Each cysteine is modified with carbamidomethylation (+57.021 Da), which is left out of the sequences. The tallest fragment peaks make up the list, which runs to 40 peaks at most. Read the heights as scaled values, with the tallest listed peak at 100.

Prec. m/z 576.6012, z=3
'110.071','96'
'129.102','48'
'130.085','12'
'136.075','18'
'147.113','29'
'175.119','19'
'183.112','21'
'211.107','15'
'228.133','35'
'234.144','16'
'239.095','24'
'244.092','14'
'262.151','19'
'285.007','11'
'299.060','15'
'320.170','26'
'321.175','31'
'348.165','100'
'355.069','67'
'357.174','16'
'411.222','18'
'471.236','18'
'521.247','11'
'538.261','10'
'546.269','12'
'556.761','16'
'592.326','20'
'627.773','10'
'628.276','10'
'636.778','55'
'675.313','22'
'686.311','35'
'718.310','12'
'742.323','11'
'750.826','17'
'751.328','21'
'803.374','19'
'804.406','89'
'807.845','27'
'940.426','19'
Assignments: 175.119 y1 +R, 262.151 y2 +S, 538.261 y4 +FE, 675.313 y5 +H, 803.374 y6 +Q, 940.426 y7 +H, 521.247 y8^2 +T, 556.761 y9^2 +A, 636.778 y10^2 +C, 686.311 y11^2 +V, 750.826 y12^2 +Q[Deamidated], 807.845 y13^2 +N, 228.133 b2 +LN, 357.174 b3 +Q[Deamidated], 627.773 y10-H2O^2, 628.276 y10-NH3^2, 742.323 y12-NH3^2, 211.107 b2-NH3, 244.092 NQ[Deamidated] internal, 110.071 H immonium, 751.328 y12^2 13C
Proposed peptide: LNQ[Deamidated]VCATHQHFESR (confident, 99%)
Modifications: deamidation on Q3
Molecular formula: C72H110N24O24S
Share of listed intensity explained: 46%
Backbone bonds with an ion: 12 of 13
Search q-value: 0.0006
From protein: Unconventional myosin-Ib (MYO1B, O43795)
Protein positions: 479-492
Species: Homo sapiens
Residues the ladder does not order: F11-E12

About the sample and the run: The material is from Homo sapiens. The study asks how oncogenic NRAS Q61 mutants are stabilised in melanoma and identifies CK1δ and the deubiquitinase USP46 as regulators. Tandem affinity purification coupled to mass spectrometry was used to find interactors of FLAG-S-tagged NRAS Q61R and USP46, compared with an empty vector control, in melanoma cells. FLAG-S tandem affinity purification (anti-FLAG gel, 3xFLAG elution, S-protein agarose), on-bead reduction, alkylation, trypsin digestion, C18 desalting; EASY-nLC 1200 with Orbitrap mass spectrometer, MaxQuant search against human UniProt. Sample details: material: cells; treatment: bait: FLAG-S-USP46; extract: tandem affinity purification (anti-FLAG then S-protein). Enzymatic digestion was performed using trypsin. Fragmentation: HCD; instrument: Q Exactive.